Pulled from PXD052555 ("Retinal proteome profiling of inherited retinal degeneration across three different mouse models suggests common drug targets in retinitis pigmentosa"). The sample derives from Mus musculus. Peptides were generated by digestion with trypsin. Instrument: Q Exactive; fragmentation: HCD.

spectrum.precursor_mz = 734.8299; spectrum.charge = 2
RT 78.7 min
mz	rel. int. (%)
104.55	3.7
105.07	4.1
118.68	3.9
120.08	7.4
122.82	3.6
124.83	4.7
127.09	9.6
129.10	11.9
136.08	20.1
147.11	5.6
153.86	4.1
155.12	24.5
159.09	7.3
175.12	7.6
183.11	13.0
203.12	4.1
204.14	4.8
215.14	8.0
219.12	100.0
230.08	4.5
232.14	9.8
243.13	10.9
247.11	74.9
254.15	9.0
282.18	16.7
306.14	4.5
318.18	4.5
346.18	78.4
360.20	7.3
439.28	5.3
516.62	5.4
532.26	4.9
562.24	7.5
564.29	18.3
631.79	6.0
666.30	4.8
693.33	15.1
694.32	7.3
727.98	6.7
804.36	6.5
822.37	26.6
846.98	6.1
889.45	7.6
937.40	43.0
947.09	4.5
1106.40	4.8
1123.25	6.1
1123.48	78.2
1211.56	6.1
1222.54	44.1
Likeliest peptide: M(+15.99)VVWDEEGFQGR - 0.99
Chemical formula: C64H93N17O21S; Error: -0.0 ppm; Share of listed intensity explained: 73%; Backbone bonds with an ion: 9 of 11; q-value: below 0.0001; Source protein: Beta-crystallin A4 (Cryba4, Q9JJV0); Location: 14-25; Neutral mass: 1467.645 Da; Stretches of unproven order: M1-V2, G8-F9
Fragment matches:
y1: 175.12
y2: 232.14
y3: 360.20
y5: 564.29
y6: 693.33
y7: 822.37
y8: 937.40
y9: 1123.48
y9++: 562.24
y10: 1222.54
b2: 247.11
b3: 346.18
b4: 532.26
y7-H2O: 804.36
b2-CH4SO: 183.11
b3-CH4SO: 282.18
a2: 219.12
a3: 318.18
immonium F: 120.08
immonium W: 159.09